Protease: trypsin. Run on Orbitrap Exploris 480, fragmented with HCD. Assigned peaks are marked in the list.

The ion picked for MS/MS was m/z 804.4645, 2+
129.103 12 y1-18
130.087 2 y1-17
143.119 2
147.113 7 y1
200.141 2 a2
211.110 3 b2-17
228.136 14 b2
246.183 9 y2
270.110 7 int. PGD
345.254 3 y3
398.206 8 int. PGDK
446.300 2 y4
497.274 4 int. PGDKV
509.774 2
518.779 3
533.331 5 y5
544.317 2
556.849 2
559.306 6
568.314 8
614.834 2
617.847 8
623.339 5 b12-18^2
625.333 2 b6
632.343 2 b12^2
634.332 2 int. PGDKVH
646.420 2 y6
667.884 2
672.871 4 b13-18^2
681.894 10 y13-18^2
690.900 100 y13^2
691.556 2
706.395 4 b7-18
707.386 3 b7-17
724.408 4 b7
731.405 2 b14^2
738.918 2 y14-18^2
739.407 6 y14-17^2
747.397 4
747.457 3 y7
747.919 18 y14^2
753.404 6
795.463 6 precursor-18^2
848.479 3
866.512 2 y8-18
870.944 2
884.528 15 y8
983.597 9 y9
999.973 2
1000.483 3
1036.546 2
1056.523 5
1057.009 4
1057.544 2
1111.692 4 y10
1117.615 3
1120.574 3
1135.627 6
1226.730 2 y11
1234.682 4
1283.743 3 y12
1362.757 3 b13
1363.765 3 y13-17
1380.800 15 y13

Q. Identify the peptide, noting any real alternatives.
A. INPGDKVHTLSTVVK (confidence 99%)

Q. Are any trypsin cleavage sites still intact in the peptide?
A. Missed cleavages: 1; C-terminal to K6.

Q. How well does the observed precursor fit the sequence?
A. The calculated m/z equals 804.4594; accordingly, the error equals +6.3 ppm.